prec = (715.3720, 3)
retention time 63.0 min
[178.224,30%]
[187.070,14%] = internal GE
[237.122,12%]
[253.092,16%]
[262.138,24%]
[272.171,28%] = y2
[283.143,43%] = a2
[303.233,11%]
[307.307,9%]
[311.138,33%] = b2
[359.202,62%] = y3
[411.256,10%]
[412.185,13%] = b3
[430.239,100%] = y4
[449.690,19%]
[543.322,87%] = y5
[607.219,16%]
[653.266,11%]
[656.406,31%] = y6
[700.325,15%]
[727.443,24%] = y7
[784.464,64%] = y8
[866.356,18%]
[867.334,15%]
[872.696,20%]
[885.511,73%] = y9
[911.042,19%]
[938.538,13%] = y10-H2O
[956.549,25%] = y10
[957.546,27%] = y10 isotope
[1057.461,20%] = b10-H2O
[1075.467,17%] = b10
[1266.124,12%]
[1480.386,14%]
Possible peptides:
1) FYTYASGVGELATGALLASPR	high
PTMs: none
Explained intensity: 71%
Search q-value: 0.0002
From protein: Membrane protein (MSMEG_1944, A0QTS2)
Protein positions: 50-70
Neutral mass: 2143.094 Da

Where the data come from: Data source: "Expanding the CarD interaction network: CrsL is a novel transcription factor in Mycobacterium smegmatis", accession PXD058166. Sample organism: Mycolicibacterium smegmatis. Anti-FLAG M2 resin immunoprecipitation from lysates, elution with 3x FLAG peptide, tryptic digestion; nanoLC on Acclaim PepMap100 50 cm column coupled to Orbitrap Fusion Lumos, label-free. Recorded for this sample: material: cells; genotype: wild type (untagged); time: stationary phase (24 h); medium: Middlebrook 7H9 with 0.2% glycerol and 0.05% Tween 80; extract: anti-FLAG immunoprecipitation eluate. The sample was digested using trypsin. MS/MS on Orbitrap Fusion Lumos, fragmentation by HCD.